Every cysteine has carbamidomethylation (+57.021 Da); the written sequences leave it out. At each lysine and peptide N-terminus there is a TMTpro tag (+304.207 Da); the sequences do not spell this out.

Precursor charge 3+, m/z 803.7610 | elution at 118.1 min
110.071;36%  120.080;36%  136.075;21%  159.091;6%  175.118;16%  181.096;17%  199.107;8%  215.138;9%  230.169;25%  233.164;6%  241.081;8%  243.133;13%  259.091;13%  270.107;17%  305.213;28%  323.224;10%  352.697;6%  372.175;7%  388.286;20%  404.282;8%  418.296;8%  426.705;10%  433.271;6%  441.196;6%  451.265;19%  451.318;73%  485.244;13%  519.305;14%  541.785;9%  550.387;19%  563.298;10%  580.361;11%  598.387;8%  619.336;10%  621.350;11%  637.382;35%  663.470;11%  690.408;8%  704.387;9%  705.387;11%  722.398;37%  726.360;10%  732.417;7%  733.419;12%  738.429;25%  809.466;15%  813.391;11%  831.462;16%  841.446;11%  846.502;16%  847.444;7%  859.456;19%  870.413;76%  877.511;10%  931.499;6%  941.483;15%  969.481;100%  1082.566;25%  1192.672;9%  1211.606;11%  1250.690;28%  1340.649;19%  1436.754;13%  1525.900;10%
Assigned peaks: 120.080 -> F immonium, 136.075 -> Y immonium, 215.138 -> internal-IE-CO, 241.081 -> internal-EE-H2O, 243.133 -> internal-IE, 259.091 -> internal-EE, 305.213 -> cleaved tag, 372.175 -> internal-IEE, 451.318 -> y1, 563.298 -> b2, 580.361 -> y2, 637.382 -> y3, 726.360 -> b3, 738.429 -> y4, 809.466 -> y5, 813.391 -> b4, 870.413 -> b5, 941.483 -> a6, 969.481 -> b6, 1082.566 -> b7, 1211.606 -> b8, 1340.649 -> b9
What it could be: {"EEYSGVIEEFLATGEK": "99%"}
Elemental formula: C96[13C]14H171N19[15N]4O36; Calculated mass: 2408.2608 Da; Matched intensity: 51%; Cleavages seen: 13 of 15; Species: Mus musculus; Measured neutral mass: 2408.261 Da; Order not fixed by the main ion series: E1-E2, F10-L11
Probable second peptide in the scan: QSTTHLADGPFAVLVDYIR/3 at m/z 803.10, with 175.118 -> y1, 451.265 -> y3, 621.350 -> b3, 722.398 -> b4, 859.456 -> b5, 877.511 -> y7, 1192.672 -> y10

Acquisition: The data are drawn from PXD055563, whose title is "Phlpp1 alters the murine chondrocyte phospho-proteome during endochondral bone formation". This sample is of Mus musculus origin. Recorded for this sample: material: chondrocytes; extract: total protein (unenriched); fraction: 11. Enzyme used for proteolysis: trypsin. Data were collected on Orbitrap Fusion Lumos.